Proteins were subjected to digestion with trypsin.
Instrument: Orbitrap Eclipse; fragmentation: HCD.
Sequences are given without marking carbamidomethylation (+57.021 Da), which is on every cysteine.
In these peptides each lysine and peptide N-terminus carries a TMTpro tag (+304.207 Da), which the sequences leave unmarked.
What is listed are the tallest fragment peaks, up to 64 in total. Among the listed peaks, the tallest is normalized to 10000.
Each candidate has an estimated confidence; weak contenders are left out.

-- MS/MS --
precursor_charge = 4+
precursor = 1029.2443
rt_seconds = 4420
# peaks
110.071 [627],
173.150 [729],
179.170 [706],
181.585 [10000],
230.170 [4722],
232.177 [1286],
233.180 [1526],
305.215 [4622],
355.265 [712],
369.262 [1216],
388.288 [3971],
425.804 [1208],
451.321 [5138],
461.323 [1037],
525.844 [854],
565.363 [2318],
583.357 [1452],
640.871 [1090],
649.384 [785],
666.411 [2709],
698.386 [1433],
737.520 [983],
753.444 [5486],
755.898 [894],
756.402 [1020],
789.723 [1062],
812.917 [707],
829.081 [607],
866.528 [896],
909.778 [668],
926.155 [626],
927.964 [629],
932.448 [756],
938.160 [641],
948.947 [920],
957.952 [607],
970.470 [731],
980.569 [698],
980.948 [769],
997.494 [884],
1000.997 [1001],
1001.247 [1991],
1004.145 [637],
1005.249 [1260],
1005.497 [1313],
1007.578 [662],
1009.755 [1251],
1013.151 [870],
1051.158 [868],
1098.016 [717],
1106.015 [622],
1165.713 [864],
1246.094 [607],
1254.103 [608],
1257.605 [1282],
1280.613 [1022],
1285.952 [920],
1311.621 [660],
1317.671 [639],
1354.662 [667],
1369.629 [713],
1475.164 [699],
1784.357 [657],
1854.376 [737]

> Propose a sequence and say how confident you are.
KLAEDDDDNNNNNERFPNS(+79.97)NENISTNK [99%]

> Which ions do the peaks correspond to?
y4 = 753.444 | y1 = 451.321 | tag ion = 305.215 | y3 = 666.411 | y2 = 565.363 | b5++ = 583.357 | b7++ = 698.386 | b1++ = 369.262 | b2++ = 425.804 | b6++ = 640.871 | b3++ = 461.323 | b8++ 13C = 756.402 | b1 = 737.520 | y5 = 866.528 | b8++ = 755.898 | b5 = 1165.713 | b4++ = 525.844 | y3-NH3 = 649.384 | b9++ = 812.917 | y6 = 980.569

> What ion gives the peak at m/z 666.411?
m/z 666.411 = y3; the last 3 residues (TNK), charge 1+.

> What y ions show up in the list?
y1, y2, y3, y4, y5 and y6.